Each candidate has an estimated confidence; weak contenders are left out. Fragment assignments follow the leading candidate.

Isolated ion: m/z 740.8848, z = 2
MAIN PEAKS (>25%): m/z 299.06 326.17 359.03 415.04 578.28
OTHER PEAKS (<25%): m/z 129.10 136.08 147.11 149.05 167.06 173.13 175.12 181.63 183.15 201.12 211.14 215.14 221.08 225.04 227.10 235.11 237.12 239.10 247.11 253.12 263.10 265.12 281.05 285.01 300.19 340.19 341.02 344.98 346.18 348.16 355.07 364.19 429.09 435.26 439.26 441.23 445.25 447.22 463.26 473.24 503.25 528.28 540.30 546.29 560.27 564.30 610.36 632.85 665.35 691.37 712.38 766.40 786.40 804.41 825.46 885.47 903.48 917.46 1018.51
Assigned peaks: {"253.12": "y2 +FS", "578.28": "y5 +PID", "691.37": "y6 +L", "917.46": "y8 +PE", "1018.51": "y9 +T", "265.12": "b2 +YT", "364.19": "b3 +V", "463.26": "b4 +V", "564.30": "b5 +T", "903.48": "b8 +PEL", "235.11": "y2-H2O", "560.27": "y5-H2O", "247.11": "b2-H2O", "346.18": "b3-H2O", "445.25": "b4-H2O", "546.29": "b5-H2O", "885.47": "b8-H2O", "237.12": "a2", "435.26": "a4", "300.19": "internal-TVV", "326.17": "internal-PID", "340.19": "internal-PEL", "439.26": "internal-LPID", "441.23": "internal-TPEL", "473.24": "internal-PIDF", "665.35": "internal-PELPID", "136.08": "Imm-Y"}
Leading candidate: YTVVTPELPIDFS
Estimated confidence: 0.99
Modifications: none
Monoisotopic mass: 1479.7497 Da
Error: +3.6 ppm
Intensity explained: 39%
Backbone bonds with an ion: 7 of 12
Measured neutral mass: 1479.755 Da
Order not shown by the fragments: Y1-T2, P6-E7, P9-D11, F12-S13

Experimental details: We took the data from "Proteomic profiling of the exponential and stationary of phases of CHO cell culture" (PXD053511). Material from Cricetulus griseus was analysed. Sample details: strain: CHO-K1GS (non-antibody producing); material: cell pellet; medium: CD FortiCHO with 4 mM L-glutamine; treatment: cycloheximide before harvest; dose: 100 µg/ml for 5 min; time: 96 h (exponential phase). Protein digestion was performed with trypsin. MS/MS on Orbitrap Eclipse, fragmentation by HCD.